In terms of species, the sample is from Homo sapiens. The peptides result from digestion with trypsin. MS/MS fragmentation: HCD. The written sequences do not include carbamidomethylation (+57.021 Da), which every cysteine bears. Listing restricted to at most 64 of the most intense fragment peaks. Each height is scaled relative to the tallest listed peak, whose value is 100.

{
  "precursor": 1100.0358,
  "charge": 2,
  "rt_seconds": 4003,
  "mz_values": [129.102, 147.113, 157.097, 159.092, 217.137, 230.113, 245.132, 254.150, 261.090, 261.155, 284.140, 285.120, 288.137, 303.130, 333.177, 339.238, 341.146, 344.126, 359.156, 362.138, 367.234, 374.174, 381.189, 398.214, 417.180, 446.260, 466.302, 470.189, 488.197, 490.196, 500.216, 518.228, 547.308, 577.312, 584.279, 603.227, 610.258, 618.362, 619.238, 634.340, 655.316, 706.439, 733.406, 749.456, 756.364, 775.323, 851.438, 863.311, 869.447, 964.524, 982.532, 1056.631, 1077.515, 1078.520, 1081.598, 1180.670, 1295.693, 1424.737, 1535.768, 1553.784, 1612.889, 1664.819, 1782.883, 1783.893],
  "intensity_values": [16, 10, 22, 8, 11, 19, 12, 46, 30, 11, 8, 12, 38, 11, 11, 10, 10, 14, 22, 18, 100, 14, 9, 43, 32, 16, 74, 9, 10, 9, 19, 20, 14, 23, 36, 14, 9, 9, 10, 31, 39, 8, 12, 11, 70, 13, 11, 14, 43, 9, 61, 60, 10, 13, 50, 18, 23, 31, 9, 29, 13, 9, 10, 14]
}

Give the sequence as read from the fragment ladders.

Given a precursor m/z of 1100.0358 and a charge of 2+, the neutral mass equals 2198.057 Da.

Stepping through the y ions from the C-terminus, beginning from water plus a proton (19.018):
y1 147.113: +128.095 = K
y2 261.155: +114.042 = N
y3 398.214: +137.059 = H
y 584.279: +186.065 = possibly W, or A + D, or E + G
y 655.316: +71.037 = A
y 756.364: +101.048 = T
y 869.447: +113.083 = L/I
y 982.532: +113.085 = L/I
y 1081.598: +99.066 = V
y 1180.670: +99.072 = V
y 1295.693: +115.023 = D
y 1424.737: +129.044 = E
y 1553.784: +129.047 = E
y 1782.883: +229.099 = possibly Q + T
Taking the last y ion from MH+ leaves 416.18 = a gap, not read here

Take a proton (1.007) as the start and read the b series from the N-terminus:
b 157.097: +156.090 = possibly R, or G + V
b 288.137: +131.040 = M
b 417.180: +129.043 = E
b 518.228: +101.048 = T
b 775.323: +257.095 = possibly C(+57.02) + P, or E + Q

The complement of y 1553.784 lies 128.06 from b 518.228: Q

Reading, N- to C-terminus: [156.090 Da]METQEEDVVLLTA[186.065 Da]HNK (unresolved stretches are given as masses). I and L are not distinguished.

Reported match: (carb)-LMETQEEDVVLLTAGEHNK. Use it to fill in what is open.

(carb)-L accounts for the 156.090 gap (calc. 156.090).
GE accounts for the 186.065 gap (calc. 186.064).
Its calculated mass is 2198.053 Da, and the precursor gives 2198.057.

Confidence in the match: high, 99%
Fragment matches: 129.10 is a1; 147.11 is y1; 157.10 is b1; 230.11 is int TQ; 261.09 is int ME; 261.16 is y2; 288.14 is b2; 341.15 is int ETQ-H2O; 344.13 is int MET-H2O; 359.16 is int ETQ; 362.14 is int MET; 381.19 is y3-NH3; 398.21 is y3; 417.18 is b3; 488.20 is int ETQE; 490.20 is int METQ; 500.22 is b4-H2O; 518.23 is b4; 584.28 is y5; 655.32 is y6; 756.36 is y7; 775.32 is b6; 851.44 is y8-H2O; 869.45 is y8; 964.52 is y9-H2O; 982.53 is y9; 1081.60 is y10; 1180.67 is y11; 1295.69 is y12; 1424.74 is y13; 1535.77 is y14-H2O; 1553.78 is y14; 1664.82 is y15-NH3; 1782.88 is y16; 1783.89 is y16 M+1